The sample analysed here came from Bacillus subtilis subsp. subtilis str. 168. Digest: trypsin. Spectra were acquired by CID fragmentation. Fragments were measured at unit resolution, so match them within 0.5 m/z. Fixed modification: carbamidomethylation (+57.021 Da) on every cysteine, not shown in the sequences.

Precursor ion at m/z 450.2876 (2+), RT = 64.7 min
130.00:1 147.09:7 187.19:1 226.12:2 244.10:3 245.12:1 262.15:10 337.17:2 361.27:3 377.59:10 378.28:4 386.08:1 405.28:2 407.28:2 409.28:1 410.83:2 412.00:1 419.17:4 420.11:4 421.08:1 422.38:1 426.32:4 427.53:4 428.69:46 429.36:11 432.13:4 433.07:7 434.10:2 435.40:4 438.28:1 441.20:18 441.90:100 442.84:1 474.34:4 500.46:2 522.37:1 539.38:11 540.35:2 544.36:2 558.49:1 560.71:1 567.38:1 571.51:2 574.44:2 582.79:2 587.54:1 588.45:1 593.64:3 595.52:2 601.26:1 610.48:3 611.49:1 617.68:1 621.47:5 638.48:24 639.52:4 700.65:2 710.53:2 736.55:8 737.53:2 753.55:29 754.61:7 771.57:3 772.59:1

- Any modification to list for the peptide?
  Yes, namely carbamylation on the N-terminus.

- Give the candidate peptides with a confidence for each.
  (carb)-RLILVDK
Assignment confidence: 85%

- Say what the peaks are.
  753.55 b(6), 638.48 b(5), 441.20 p-H2O^2, 539.38 b(4), 377.59 b(6)^2, 262.15 y(2), 736.55 b(6)-NH3, 754.61 b(6) iso1, 147.09 y(1), 621.47 b(5)-NH3, 639.52 b(5) iso1, 426.32 b(3), 474.34 y(4), 361.27 y(3), 244.10 y(2)-H2O, 610.48 a(5), 737.53 b(6)-NH3 iso1, 540.35 b(4) iso1

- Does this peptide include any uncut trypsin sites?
  1 found, after R1.